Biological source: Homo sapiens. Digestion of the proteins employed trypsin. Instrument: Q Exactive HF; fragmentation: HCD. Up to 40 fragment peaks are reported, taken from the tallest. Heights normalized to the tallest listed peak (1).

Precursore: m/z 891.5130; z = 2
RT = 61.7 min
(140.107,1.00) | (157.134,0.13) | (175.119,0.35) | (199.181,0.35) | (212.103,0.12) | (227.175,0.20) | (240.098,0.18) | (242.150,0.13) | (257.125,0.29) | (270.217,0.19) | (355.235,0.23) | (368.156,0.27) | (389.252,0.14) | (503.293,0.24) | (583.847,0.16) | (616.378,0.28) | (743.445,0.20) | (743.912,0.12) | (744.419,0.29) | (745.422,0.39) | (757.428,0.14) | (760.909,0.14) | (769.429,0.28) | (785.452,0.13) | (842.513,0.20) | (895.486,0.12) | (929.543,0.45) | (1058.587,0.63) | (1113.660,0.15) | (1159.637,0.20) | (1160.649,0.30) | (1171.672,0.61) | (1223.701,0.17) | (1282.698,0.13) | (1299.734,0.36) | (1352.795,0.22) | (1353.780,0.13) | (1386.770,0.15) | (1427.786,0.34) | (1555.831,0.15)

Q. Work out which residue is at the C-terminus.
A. Arginine (R).

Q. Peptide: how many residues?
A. Length: 14 residues.

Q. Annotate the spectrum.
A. y1 (175.119) | y3 (389.252) | y4 (503.293) | y5 (616.378) | y6 (745.422) | y7 (929.543) | y8 (1058.587) | y9 (1171.672) | y10 (1299.734) | y11 (1427.786) | b2 (227.175) | b3 (355.235) | y10-NH3 (1282.698) | y12-H2O++ (769.429) | a2 (199.181) | internal-IQ (242.150) | internal-QQ (257.125)

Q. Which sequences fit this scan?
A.
1. LIQQQLEK[Propionyl]ELNTLR [90%]

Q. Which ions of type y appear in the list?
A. y1, y3, y4, y5, y6, y7, y8, y9, y10 and y11.